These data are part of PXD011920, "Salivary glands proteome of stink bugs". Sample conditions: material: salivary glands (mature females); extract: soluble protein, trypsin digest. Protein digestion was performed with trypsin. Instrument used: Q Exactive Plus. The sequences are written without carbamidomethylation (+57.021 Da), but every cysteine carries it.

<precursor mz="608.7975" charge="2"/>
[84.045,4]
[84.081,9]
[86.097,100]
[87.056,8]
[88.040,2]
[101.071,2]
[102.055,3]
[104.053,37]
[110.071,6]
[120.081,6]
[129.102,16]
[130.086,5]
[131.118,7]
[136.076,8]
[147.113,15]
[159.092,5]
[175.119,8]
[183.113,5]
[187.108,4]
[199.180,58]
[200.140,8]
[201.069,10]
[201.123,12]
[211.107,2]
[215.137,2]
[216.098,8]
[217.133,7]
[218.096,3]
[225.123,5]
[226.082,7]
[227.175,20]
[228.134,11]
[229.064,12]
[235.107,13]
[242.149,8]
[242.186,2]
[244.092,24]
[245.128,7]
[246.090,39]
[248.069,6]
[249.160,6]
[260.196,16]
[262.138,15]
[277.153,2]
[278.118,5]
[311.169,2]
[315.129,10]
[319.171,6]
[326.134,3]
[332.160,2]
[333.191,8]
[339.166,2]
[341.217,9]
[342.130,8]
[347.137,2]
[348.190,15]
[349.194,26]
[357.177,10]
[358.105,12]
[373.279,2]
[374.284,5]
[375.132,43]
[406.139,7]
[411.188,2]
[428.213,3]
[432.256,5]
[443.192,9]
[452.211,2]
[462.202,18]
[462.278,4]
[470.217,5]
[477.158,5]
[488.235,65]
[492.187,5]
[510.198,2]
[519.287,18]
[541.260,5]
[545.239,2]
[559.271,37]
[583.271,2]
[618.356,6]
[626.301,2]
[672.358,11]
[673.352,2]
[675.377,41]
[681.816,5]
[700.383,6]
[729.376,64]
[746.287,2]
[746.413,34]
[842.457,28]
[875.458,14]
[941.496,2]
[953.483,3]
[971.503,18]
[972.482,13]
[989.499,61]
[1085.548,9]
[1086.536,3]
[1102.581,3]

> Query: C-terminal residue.
It is lysine (K).

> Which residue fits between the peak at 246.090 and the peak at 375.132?
It works out to 129.042, which fits glutamate (E) (residue mass 129.043).

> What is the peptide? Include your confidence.
MNELGIAPEDK
Confidence: 99%

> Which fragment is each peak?
imm E-H2O (84.045), imm K-NH3 (84.081), imm L/I (86.097), imm N (87.056), imm D (88.040), imm E (102.055), imm M (104.053), y1-H2O (129.102), y1-NH3 (130.086), y1 (147.113), NE-CO internal (216.098), a2 (218.096), NE-H2O internal (226.082), b2-NH3 (229.064), GIA internal (242.149), NE internal (244.092), b2 (246.090), y2 (262.138), NEL-H2O internal (339.166), PED internal (342.130), a3 (347.137), NEL internal (357.177), b3-NH3 (358.105), b3 (375.132), y4 (488.235), y5-H2O (541.260), b5 (545.239), y5 (559.271), y6 (672.358), y7 (729.376), y8 (842.457), y9-H2O (953.483), y9 (971.503), y10 (1085.548)

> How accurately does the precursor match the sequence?
The mass error is -0.1 ppm, as the calculated m/z is 608.7975.